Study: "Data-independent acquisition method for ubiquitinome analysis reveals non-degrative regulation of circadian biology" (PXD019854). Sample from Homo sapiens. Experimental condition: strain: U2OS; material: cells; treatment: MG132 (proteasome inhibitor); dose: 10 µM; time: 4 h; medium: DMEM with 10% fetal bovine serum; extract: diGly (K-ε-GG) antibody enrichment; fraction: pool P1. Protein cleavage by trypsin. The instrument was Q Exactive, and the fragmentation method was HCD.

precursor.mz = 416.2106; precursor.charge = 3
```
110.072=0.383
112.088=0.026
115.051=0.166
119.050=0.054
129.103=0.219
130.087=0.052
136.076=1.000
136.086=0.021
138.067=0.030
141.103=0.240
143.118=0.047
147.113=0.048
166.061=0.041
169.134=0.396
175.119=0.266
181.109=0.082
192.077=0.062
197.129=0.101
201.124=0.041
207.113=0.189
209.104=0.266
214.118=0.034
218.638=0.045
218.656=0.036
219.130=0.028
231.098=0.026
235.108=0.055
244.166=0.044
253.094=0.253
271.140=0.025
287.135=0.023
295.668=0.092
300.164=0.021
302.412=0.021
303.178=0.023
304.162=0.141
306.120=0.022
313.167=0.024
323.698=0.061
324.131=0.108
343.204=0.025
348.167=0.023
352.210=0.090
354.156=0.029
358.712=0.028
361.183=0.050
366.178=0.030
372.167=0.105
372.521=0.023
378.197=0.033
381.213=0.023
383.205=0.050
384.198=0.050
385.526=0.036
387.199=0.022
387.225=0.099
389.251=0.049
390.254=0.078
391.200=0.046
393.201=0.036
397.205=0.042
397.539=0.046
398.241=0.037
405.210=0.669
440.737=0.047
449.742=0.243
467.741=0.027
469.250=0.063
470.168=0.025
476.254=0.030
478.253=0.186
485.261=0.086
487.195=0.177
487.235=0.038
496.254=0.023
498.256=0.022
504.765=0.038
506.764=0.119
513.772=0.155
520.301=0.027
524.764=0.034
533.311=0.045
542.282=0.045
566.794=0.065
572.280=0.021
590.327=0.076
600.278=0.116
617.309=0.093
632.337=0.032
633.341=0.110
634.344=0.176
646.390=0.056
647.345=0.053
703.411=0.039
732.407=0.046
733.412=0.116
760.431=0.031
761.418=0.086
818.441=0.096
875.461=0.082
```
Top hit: YAHDLK[GG]TER
Match confidence: 0.99
Explained intensity: 40%; Backbone bonds with an ion: 8 of 8; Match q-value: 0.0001; Taxon: Homo sapiens; Neutral mass: 1245.610 Da
Identified fragments:
ion	m/z
imm(H)	110.072
imm(R-NH3)	112.088
imm(Y)	136.076
y1	175.119
a2	207.113
b2	235.108
y2-NH3	287.135
y2	304.162
internal AHD	324.131
b3-H2O	354.156
internal HDL	366.178
b3	372.167
y3-H2O	387.199
y3	405.210
b4	487.195
y7^2	506.764
y8^2	542.282
a5	572.280
b5	600.278
y4	647.345
y5	760.431
y6	875.461